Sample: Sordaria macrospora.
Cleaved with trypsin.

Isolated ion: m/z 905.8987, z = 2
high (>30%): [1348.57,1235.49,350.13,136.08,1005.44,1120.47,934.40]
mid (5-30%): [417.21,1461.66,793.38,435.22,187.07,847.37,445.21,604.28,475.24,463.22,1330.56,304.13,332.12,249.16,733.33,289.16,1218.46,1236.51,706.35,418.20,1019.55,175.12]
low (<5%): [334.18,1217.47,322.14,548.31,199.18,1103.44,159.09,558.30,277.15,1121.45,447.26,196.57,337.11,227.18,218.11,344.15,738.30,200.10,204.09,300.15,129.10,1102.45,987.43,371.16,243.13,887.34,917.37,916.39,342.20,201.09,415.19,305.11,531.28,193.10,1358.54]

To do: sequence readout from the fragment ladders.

Precursor (2+) at m/z 905.8987: neutral mass 1809.783 Da.

From a start of water plus a proton (19.018), the y ions read from the C-terminal end:
y1 175.12: +156.10 = R
y2 289.16: +114.04 = N
y3 475.24: +186.08 = W
y4 604.28: +129.04 = E
y5 733.33: +129.05 = E
y6 847.37: +114.04 = N
y7 934.40: +87.03 = S
y8 1005.44: +71.04 = A
y9 1120.47: +115.03 = D
y10 1235.49: +115.02 = D
y11 1348.57: +113.08 = L/I
y12 1461.66: +113.09 = L/I
The whole peptide (MH+) lies 349.13 above the last y ion, matching a mass that would fit W + Y

b series, N-terminal residue first, counted from a proton (1.007):
b ion 187.07: +186.06 = a mass that would fit W, or A + D, or E + G
b ion 350.13: +163.06 = Y
b ion 463.22: +113.09 = L/I

So far the sequence reads <gap 186.06>YLLDDASNEEWNR, with masses in place of the unread parts. L = Leu or Ile.

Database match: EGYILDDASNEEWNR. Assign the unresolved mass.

Gap 186.06 -> EG (186.064)
The peptide's calculated mass is 1809.781 Da.

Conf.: high
Annotation: Y immonium (136.08), W immonium (159.09), y1+ (175.12), b2+ (187.07), int. IL-CO (199.18), int. IL (227.18), int. YI-CO (249.16), int. YI (277.15), y2+ (289.16), a3+ (322.14), b3-H2O+ (332.12), int. GYI (334.18), int. ILD (342.20), int. LDD (344.15), b3+ (350.13), a4+ (435.22), b4-H2O+ (445.21), int. GYIL (447.26), b4+ (463.22), y3+ (475.24), b5-H2O+ (558.30), y4+ (604.28), y5+ (733.33), y6+ (847.37), y7-H2O+ (916.39), y7-NH3+ (917.37), y7+ (934.40), y8-H2O+ (987.43), y8+ (1005.44), y9-H2O+ (1102.45), y9-NH3+ (1103.44), y9+ (1120.47), y10-NH3+ (1218.46), y10+ (1235.49), y11-H2O+ (1330.56), y11+ (1348.57), y12+ (1461.66)